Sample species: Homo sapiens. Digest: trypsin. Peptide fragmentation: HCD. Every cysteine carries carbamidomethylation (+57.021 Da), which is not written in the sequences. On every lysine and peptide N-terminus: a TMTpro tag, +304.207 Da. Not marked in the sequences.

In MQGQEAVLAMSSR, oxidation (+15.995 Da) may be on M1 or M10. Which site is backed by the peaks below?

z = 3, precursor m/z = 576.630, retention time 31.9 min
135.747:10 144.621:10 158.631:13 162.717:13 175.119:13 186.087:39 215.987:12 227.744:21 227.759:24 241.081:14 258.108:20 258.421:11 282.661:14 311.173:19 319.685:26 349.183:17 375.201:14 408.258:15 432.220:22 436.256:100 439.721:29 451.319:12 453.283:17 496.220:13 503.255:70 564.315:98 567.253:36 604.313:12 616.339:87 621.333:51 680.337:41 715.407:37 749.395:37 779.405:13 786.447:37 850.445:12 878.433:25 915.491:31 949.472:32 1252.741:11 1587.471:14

It is on M10, making the peptide MQGQEAVLAM[Oxidation]SSR. M10, not M1, is consistent with b(1) at 436.256, b(2) at 564.315 and b(3) at 621.333.

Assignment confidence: 99%
Annotated peaks: y(1) +R = 175.119 | y(3) +SS = 349.183 | y(4) +M[Oxidation] = 496.220 | y(5) +A = 567.253 | y(6) +L = 680.337 | y(7) +V = 779.405 | y(8) +A = 850.445 | b(1) +M = 436.256 | b(2) +Q = 564.315 | b(3) +G = 621.333 | b(4) +Q = 749.395 | b(5) +E = 878.433 | b(6) +A = 949.472 | y(4)-CH4SO = 432.220 | y(5)-CH4SO = 503.255 | y(6)-CH4SO = 616.339 | y(7)-CH4SO = 715.407 | y(8)-CH4SO = 786.447 | y(9)-CH4SO = 915.491 | b(3)-NH3 = 604.313 | a(1) = 408.258 | int QG = 186.087 | int QE = 258.108